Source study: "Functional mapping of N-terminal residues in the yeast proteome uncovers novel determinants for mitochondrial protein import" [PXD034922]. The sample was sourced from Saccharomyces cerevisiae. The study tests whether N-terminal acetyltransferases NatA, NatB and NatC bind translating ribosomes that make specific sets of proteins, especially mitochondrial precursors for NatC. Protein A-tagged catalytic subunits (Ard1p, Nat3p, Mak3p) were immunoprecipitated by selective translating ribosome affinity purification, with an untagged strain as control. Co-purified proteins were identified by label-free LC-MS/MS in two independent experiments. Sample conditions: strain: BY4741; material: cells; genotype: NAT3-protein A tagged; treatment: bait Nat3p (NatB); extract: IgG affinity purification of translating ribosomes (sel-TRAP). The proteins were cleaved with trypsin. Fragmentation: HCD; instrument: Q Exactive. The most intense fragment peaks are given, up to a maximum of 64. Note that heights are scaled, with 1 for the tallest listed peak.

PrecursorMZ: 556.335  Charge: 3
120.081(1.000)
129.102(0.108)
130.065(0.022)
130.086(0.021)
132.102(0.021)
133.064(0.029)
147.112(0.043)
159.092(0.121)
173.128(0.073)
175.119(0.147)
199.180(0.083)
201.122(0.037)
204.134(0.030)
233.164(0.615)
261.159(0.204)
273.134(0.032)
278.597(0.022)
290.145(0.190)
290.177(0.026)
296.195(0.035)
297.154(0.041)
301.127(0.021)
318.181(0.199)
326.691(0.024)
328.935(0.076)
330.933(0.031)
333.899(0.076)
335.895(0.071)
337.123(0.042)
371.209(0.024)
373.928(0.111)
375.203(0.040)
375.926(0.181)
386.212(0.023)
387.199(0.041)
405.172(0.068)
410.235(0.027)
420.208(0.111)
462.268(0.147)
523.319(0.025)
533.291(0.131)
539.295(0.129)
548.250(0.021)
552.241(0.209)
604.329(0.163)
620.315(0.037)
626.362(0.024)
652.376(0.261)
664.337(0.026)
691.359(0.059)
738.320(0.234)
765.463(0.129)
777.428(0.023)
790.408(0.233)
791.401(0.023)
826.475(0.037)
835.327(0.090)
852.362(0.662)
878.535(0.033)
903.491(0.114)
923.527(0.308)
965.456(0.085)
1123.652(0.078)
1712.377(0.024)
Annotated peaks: 147.112 = y1; 626.362 = y5; 826.475 = y7; 923.527 = y8; 462.268 = y8(2+); 1123.652 = y10; 318.181 = b3; 129.102 = y1-H2O; 130.086 = y1-NH3; 664.337 = internal PSIHTQ; 120.081 = imm. F
Proposed peptides:
1. IGFLLSLPSIHTQIK (0.90)
Chemical formula: C79H131N19O20 | Monoisotopic mass: 1665.9818 Da | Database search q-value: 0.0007 | Protein's organism: Saccharomyces cerevisiae | Neutral mass: 1665.983 Da | Stretches of unproven order: I1-F3, S6-L7, S9-I10, H11-I14
Another precursor seems to contribute: GGKPAQLIIWALSEGK [z=3] - 204.134 = y2; 420.208 = y4; 533.291 = y5; 539.295 = b6; 604.329 = y6; 652.376 = b7; 765.463 = b8; 790.408 = y7; 903.491 = y8